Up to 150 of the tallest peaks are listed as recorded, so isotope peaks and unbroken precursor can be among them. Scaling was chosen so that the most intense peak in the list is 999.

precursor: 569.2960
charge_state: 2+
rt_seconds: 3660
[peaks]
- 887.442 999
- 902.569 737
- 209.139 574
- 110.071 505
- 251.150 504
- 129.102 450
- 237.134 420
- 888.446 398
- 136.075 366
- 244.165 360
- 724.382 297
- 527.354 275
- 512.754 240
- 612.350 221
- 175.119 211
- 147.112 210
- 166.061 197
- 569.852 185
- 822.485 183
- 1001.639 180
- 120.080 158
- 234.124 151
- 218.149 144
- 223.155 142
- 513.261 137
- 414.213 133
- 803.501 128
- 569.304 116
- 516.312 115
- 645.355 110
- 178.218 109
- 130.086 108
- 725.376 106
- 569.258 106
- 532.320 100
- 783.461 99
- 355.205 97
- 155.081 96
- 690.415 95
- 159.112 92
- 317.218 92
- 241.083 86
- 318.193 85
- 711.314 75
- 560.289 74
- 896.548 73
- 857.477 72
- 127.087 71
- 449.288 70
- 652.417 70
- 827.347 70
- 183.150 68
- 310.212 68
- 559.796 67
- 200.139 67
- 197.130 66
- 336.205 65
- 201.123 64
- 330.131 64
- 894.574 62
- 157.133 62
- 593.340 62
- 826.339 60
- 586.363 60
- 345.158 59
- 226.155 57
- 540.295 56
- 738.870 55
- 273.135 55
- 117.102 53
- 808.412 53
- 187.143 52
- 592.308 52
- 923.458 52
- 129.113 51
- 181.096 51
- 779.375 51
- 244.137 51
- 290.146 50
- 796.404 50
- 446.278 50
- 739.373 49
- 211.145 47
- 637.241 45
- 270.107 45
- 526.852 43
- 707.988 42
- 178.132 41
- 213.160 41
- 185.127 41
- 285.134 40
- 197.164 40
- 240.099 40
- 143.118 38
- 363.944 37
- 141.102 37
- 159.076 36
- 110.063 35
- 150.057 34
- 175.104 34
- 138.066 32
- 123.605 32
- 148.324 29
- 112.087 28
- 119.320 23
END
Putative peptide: LHYMFSALR - very strong, 99%
Mods: none
Monoisotopic mass: 1136.5801 Da
Intensity explained: 31%
Bonds covered: 5 of 8
From protein: WASH complex subunit 4 (WASHC4, Q2M389)
Location: 630-638
Protein's organism: Homo sapiens
Precursor neutral mass: 1136.577 Da
Annotation:
* 110.07 = immonium H
* 112.09 = immonium R-NH3
* 120.08 = immonium F
* 129.11 = immonium R
* 136.08 = immonium Y
* 175.12 = y1
* 223.16 = a2
* 251.15 = b2
* 414.21 = b3
* 512.75 = y8^2
* 560.29 = precursor-H2O^2
* 593.34 = y5
* 724.38 = y6
* 887.44 = y7
* 888.45 = y7+i
Probable second peptide in the scan: HVVLYPLVAK, charge 2, m/z 569.85; its peaks: y1 147.11, y2 218.15, b2 237.13, y3 317.22, b4 449.29, y5 527.35, b5 612.35, y6 690.42, y7 803.50, b7 822.49, y8 902.57, y9 1001.64

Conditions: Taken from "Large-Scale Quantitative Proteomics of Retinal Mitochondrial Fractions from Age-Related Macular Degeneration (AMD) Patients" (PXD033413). Organism: Homo sapiens. Sample conditions: material: retinal pigment epithelium, organelle-enriched fraction; clinical group: early AMD (Minnesota Grading System stage 2). Digestion was done with trypsin. What were the spectra measured on? Orbitrap Fusion Lumos.